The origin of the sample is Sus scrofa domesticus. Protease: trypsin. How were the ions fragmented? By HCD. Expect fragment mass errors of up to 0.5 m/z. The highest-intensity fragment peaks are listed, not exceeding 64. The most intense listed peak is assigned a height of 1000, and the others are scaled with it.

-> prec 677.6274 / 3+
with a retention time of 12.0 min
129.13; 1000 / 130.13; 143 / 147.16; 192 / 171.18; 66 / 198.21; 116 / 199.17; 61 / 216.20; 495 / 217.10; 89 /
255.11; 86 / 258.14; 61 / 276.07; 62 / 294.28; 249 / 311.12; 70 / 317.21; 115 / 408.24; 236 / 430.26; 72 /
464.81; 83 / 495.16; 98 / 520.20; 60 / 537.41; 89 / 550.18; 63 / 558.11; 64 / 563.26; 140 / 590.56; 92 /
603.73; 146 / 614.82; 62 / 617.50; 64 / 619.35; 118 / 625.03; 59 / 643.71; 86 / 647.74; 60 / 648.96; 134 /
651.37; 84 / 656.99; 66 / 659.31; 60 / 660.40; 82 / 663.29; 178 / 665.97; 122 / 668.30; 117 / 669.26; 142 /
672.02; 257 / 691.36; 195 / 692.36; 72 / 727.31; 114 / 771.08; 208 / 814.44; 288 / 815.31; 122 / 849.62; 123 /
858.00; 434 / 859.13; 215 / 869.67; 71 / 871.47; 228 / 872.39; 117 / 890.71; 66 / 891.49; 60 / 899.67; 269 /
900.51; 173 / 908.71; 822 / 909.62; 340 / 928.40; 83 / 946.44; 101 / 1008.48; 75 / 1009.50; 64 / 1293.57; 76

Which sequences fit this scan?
{"SKTSSSC(+57.02)GGGNHGYNNEFK": "99%"}

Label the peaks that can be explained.
129.13 -> y1-H2O+, 147.16 -> y1+, 198.21 -> b2-H2O+, 216.20 -> b2+, 294.28 -> y2+, 317.21 -> b3+, 537.41 -> y4+, 590.56 -> y10++, 648.96 -> y18+++, 651.37 -> y5+, 672.02 -> precursor-H2O+++, 727.31 -> y13++, 771.08 -> y14++, 814.44 -> y6+, 815.31 -> y6+ isotope, 858.00 -> y16++, 869.67 -> b17++, 871.47 -> y7+, 872.39 -> y7+ isotope, 899.67 -> y17-H2O++, 908.71 -> y17++, 1008.48 -> y8+, 1293.57 -> y12+

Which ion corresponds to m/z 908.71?
The ion y17++ accounts for m/z 908.71: the last 17 residues (TSSSCGGGNHGYNNEFK), charge 2+.

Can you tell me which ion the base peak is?
m/z 129.13 is identified as y1-H2O+, representing the last residue (K), charge 1+ after loss of water.

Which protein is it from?
Ectonucleotide pyrophosphatase/phosphodiesterase family member 3 (ENPP3, K7GMV8), residues 471 to 489; the same sequence is also encoded elsewhere (other genes: 6).

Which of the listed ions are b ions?
b2, b3 and b17.